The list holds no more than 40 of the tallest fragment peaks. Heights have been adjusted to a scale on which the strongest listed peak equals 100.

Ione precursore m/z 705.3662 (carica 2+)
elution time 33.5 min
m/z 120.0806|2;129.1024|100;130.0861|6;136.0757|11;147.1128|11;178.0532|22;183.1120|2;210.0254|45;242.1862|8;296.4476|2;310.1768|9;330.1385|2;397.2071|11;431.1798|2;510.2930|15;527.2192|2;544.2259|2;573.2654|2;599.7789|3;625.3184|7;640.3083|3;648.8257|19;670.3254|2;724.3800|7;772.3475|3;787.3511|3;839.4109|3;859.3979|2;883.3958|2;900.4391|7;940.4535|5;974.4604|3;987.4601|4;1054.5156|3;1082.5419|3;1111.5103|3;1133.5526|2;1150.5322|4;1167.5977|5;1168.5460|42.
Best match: LKGGNTDVDISYK, probability 0.99
Elemental formula: C61H100N16O22; Theoretical neutral mass: 1408.7198 Da; Share of listed intensity explained: 72%; Bond coverage: 12 of 12; Order not shown by the fragments: none
Annotated peaks:
m/z 120.0806|2 = ?;129.1024|100 = y1-H2O+;130.0861|6 = y1-NH3+;136.0757|11 = Y immonium;147.1128|11 = y1+;178.0532|22 = ?;183.1120|2 = ?;210.0254|45 = ?;242.1862|8 = b2+;296.4476|2 = ?;310.1768|9 = y2+;330.1385|2 = int GGNT;397.2071|11 = y3+;431.1798|2 = int TDVD;510.2930|15 = y4+;527.2192|2 = ?;544.2259|2 = ?;573.2654|2 = ?;599.7789|3 = ?;625.3184|7 = y5+;640.3083|3 = y12-NH3++;648.8257|19 = y12++;670.3254|2 = ?;724.3800|7 = y6+;772.3475|3 = ?;787.3511|3 = ?;839.4109|3 = y7+;859.3979|2 = ?;883.3958|2 = ?;900.4391|7 = b9+;940.4535|5 = y8+;974.4604|3 = ?;987.4601|4 = ?;1054.5156|3 = y9+;1082.5419|3 = b11-H2O+;1111.5103|3 = y10+;1133.5526|2 = ?;1150.5322|4 = y11-H2O+;1167.5977|5 = ?;1168.5460|42 = y11+.

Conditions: The digest was prepared with trypsin. The peptide ions were fragmented by HCD; the mass spectrometer was Q Exactive.